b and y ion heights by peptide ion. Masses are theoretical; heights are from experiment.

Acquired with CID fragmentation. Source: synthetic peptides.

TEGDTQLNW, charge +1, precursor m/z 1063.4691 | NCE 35
319.1401 15 y2
403.1460 88 b4
432.2242 42 y3
504.1936 50 b5
560.2827 124 y4
632.2522 317 b6
661.3304 95 y5
745.3363 999 b7
776.3574 11 y6
833.3788 292 y7
859.3792 841 b8
962.4214 18 y8

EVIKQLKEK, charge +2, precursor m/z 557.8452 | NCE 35
229.1183 157 b2
235.6523 12 b4(2+)
259.1708 27 y4(2+)
276.1554 207 y2
342.2024 162 b3
356.2236 29 b6(2+)
387.2476 140 y6(2+)
404.2504 169 y3
420.2711 124 b7(2+)
443.7896 772 y7(2+)
470.2973 113 b4
484.7924 574 b8(2+)
493.3239 999 y8(2+)
517.3344 317 y4
598.3559 111 b5
645.3930 450 y5
711.4399 271 b6
773.4880 388 y6
839.5349 313 b7
886.5720 183 y7
968.5775 525 b8
985.6404 128 y8

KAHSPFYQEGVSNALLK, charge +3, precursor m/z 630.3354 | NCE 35
187.1441 2 y3(2+)
200.1394 17 b2
212.6188 3 b4(2+)
260.1969 55 y2
261.1452 9 b5(2+)
323.2001 3 y6(2+)
334.6794 26 b6(2+)
337.1983 79 b3
373.2809 65 y3
401.2451 11 y8(2+)
416.2110 198 b7(2+)
424.2303 138 b4
444.3181 41 y4
480.2403 541 b8(2+)
521.2831 206 b5
529.7957 117 y10(2+)
544.7616 967 b9(2+)
558.3610 150 y5
573.2723 367 b10(2+)
611.3273 70 y11(2+)
622.8066 296 b11(2+)
645.3930 738 y6
666.3226 132 b12(2+)
668.3515 127 b6
684.8615 13 y12(2+)
723.3441 18 b13(2+)
733.3879 214 y13(2+)
744.4614 242 y7
758.8626 89 b14(2+)
776.9039 192 y14(2+)
801.4828 999 y8
815.4046 227 b15(2+)
831.4148 189 b7
845.4334 85 y15(2+)
871.9467 292 b16(2+)
880.9520 24 y16(2+)
930.5255 531 y9
959.4734 76 b8
1058.5841 74 y10
1088.5160 18 b9
1145.5375 18 b10
1221.6473 9 y11
1244.6058 4 b11
1331.6378 1 b12
1368.7158 1 y12
1465.7686 1 y13
1552.8005 1 y14

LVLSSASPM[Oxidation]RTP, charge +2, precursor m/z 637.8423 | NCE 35
213.1598 39 b2
217.1183 26 y2
326.2438 30 b3
373.2194 27 y3
388.1920 1 y7(2+)
413.2758 28 b4
475.2240 11 y9(2+)
500.3079 32 b5
520.2548 16 y4
529.7868 67 b10(2+)
531.7661 188 y10(2+)
571.3450 388 b6
580.3106 999 b11(2+)
617.3076 242 y5
658.3770 69 b7
704.3396 244 y6
755.4298 3 b8
775.3767 104 y7
862.4088 64 y8
902.4652 22 b9
949.4407 98 y9
1058.5663 112 b10
1062.5248 49 y10
1159.6140 209 b11
1161.5933 3 y11

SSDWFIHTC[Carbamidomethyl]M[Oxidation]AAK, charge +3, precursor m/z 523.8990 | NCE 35
147.1128 1 y1
175.0713 49 b2
218.1499 1 y2
289.1870 1 y3
290.0983 18 b3
417.6835 29 y7(2+)
436.2224 5 y4
437.1981 3 b7(2+)
474.2255 55 y8(2+)
476.1776 19 b4
487.7220 5 b8(2+)
547.7597 140 y9(2+)
567.7373 2 b9(2+)
596.2531 8 y5
623.2460 10 b5
640.7994 308 y10(2+)
641.2550 308 b10(2+)
676.7736 6 b11(2+)
697.3008 13 y6
698.3129 999 y11(2+)
712.2921 6 b12(2+)
736.3301 5 b6
741.8289 91 y12(2+)
834.3597 7 y7
873.3890 1 b7
947.4437 2 y8
1094.5122 1 y9
1134.4673 1 b9

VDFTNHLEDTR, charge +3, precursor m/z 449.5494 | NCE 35
175.1190 7 y1
196.1004 1 y3(2+)
215.1026 264 b2
276.1666 120 y2
317.1638 18 y5(2+)
357.6639 11 b6(2+)
362.1711 31 b3
385.6932 15 y6(2+)
391.1936 41 y3
414.2060 21 b7(2+)
442.7147 95 y7(2+)
463.2187 7 b4
478.7273 10 b8(2+)
493.2385 246 y8(2+)
520.2361 34 y4
536.2407 50 b9(2+)
577.2617 6 b5
624.2862 999 y10(2+)
633.3203 18 y5
714.3206 8 b6
770.3792 6 y6
884.4221 2 y7
985.4697 1 y8

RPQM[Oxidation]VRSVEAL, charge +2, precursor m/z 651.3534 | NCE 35
203.1390 23 y2
254.1611 99 b2
314.6654 3 b5(2+)
332.1816 16 y3
382.2197 33 b3
387.2294 53 y7(2+)
392.7160 133 b6(2+)
436.2320 134 b7(2+)
485.7662 91 b8(2+)
518.2820 999 y5
529.2551 86 b4
550.2875 883 b9(2+)
573.3028 97 y10(2+)
585.8060 536 b10(2+)
628.3235 152 b5
674.3832 70 y6
773.4516 80 y7
784.4247 23 b6
871.4567 7 b7
920.4870 13 y8
1048.5455 43 y9
1099.5677 1 b9
1145.5983 174 y10
1170.6049 6 b10

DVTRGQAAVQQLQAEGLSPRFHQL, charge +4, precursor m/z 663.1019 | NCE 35
199.1133 2 y3(2+)
215.1026 15 b2
234.1345 3 y5(3+)
260.1605 11 y2
265.1401 1 b5(2+)
266.4854 3 y6(3+)
295.4961 4 y7(3+)
316.1503 7 b3
329.1694 9 b6(2+)
333.1908 4 y8(3+)
350.6981 10 y5(2+)
352.1979 5 y9(3+)
364.6879 21 b7(2+)
395.2121 6 y10(3+)
397.2194 13 y3
399.2245 23 y6(2+)
400.2065 162 b8(2+)
442.7405 198 y7(2+)
449.7407 155 b9(2+)
461.5774 23 y12(3+)
472.2514 21 b4
499.2720 95 y13(3+)
499.2825 95 y8(2+)
513.7700 173 b10(2+)
527.7933 118 y9(2+)
529.2729 31 b5
541.9583 88 y14(3+)
544.2878 17 y4
577.7993 364 b11(2+)
584.6444 241 y15(3+)
592.3146 133 y10(2+)
617.6672 245 y16(3+)
627.8331 425 y11(2+)
634.3413 637 b12(2+)
641.3463 77 y17(3+)
657.3315 18 b6
665.0253 2 y18(3+)
691.8624 918 y12(2+)
698.3706 141 b13(2+)
700.3889 31 y5
702.7065 20 b20(3+)
707.7115 12 y19(3+)
726.7187 22 y20(3+)
728.3686 112 b7
733.8892 121 b14(2+)
748.4044 715 y13(2+)
751.7293 28 b21(3+)
778.7524 33 y21(3+)
797.4156 58 b22(3+)
797.4417 58 y6
798.4105 54 b15(2+)
799.4057 339 b8
812.4337 999 y14(2+)
812.4349 999 y22(3+)
826.9212 25 b16(2+)
845.4577 19 y23(3+)
876.4630 648 y15(2+)
883.4632 138 b17(2+)
884.4737 79 y7
898.4741 214 b9
925.9972 91 y16(2+)
926.9792 147 b18(2+)
961.5157 27 y17(2+)
975.5056 2 b19(2+)
997.5578 15 y8
1026.5327 53 b10
1053.5562 3 b20(2+)
1054.5792 8 y9
1061.0636 3 y19(2+)
1154.5913 27 b11
1167.6249 1 y21(2+)
1183.6218 2 y10
1195.6199 4 b22(2+)
1254.6589 2 y11
1267.6753 9 b12
1267.6830 9 y23(2+)
1395.7339 1 b13
1466.7710 1 b14

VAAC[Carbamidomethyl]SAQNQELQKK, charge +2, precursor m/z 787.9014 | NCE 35
242.1499 33 b3
275.2078 91 y2
402.1806 52 b4
403.2664 111 y3
444.2509 8 y7(2+)
489.2126 29 b5
508.2802 11 y8(2+)
516.3504 235 y4
560.2497 59 b6
587.3148 93 y10(2+)
645.3930 178 y5
667.3301 441 y11(2+)
688.3083 111 b7
702.8486 999 y12(2+)
714.8486 5 b13(2+)
738.3672 346 y13(2+)
773.4516 144 y6
802.3512 50 b8
887.4945 384 y7
930.4098 72 b9
1015.5531 318 y8
1059.4524 141 b10
1086.5902 347 y9
1172.5365 132 b11
1173.6222 513 y10
1300.5950 134 b12
1333.6528 78 y11
1404.6899 42 y12
1428.6899 34 b13
1475.7271 5 y13

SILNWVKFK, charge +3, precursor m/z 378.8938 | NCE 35
147.1128 1 y1
201.1234 89 b2
261.1759 1 y4(2+)
294.1812 1 y2
314.2074 3 b3
354.2156 1 y5(2+)
411.2371 24 y6(2+)
421.2502 1 b7(2+)
422.2762 2 y3
428.2504 1 b4
467.7791 999 y7(2+)
521.3446 2 y4
524.3211 13 y8(2+)
614.3297 1 b5
707.4239 4 y5
821.4669 1 y6
841.4930 1 b7

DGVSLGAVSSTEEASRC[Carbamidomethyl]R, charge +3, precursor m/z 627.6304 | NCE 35
272.1241 62 b3
325.1636 2 y5(2+)
359.1561 24 b4
454.2061 84 y7(2+)
472.2402 55 b5
491.2507 1 y3
504.7300 5 y8(2+)
529.2617 14 b6
548.2460 35 y9(2+)
578.2827 8 y4
591.7620 40 y10(2+)
600.2988 12 b7
641.2962 35 y11(2+)
649.3198 1 y5
676.8148 72 y12(2+)
699.3672 16 b8
705.3255 673 y13(2+)
761.8676 151 y14(2+)
773.8708 1 b16(2+)
778.3624 4 y6
786.3992 19 b9
805.3835 999 y15(2+)
854.9178 30 y16(2+)
873.4312 1 b10
883.4285 3 y17(2+)
907.4050 1 y7
974.4789 2 b11
1008.4527 2 y8
1095.4847 1 y9
1103.5215 1 b12
1182.5167 1 y10
1303.6012 1 b14

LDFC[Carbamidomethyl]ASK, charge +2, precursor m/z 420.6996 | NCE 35
147.1128 70 y1
229.1183 332 b2
234.1448 74 y2
305.1819 60 y3
306.6441 49 y5(2+)
364.1576 56 y6(2+)
376.1867 213 b3
465.2126 284 y4
536.2173 33 b4
607.2545 65 b5
612.2810 999 y5
694.2865 54 b6
727.3079 184 y6

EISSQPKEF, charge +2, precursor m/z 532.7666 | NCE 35
166.0863 76 y1
243.1339 59 b2
295.1288 34 y2
324.6712 7 y5(2+)
330.1660 19 b3
368.1872 16 y6(2+)
385.7058 15 b7(2+)
411.7032 112 y7(2+)
417.1980 22 b4
423.2238 77 y3
450.2271 60 b8(2+)
468.2453 25 y8(2+)
520.2766 999 y4
545.2566 64 b5
642.3093 31 b6
648.3351 101 y5
735.3672 65 y6
770.4043 45 b7
822.3992 325 y7
899.4469 92 b8
935.4833 1 y8

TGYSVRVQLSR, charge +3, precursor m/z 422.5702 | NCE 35
159.0764 68 b2
175.1190 2 y1
188.1212 1 y3(2+)
252.1505 1 y4(2+)
262.1510 4 y2
301.6847 3 y5(2+)
322.1397 67 b3
332.6743 14 b6(2+)
375.2350 15 y3
379.7352 50 y6(2+)
382.2085 8 b7(2+)
409.1718 18 b4
429.2694 78 y7(2+)
446.2378 12 b8(2+)
472.7854 773 y8(2+)
503.2936 11 y4
508.2402 3 b5
546.2958 3 b10(2+)
554.3171 999 y9(2+)
582.8278 276 y10(2+)
602.3621 7 y5
664.3413 2 b6
758.4631 1 y6
763.4097 1 b7
891.4683 1 b8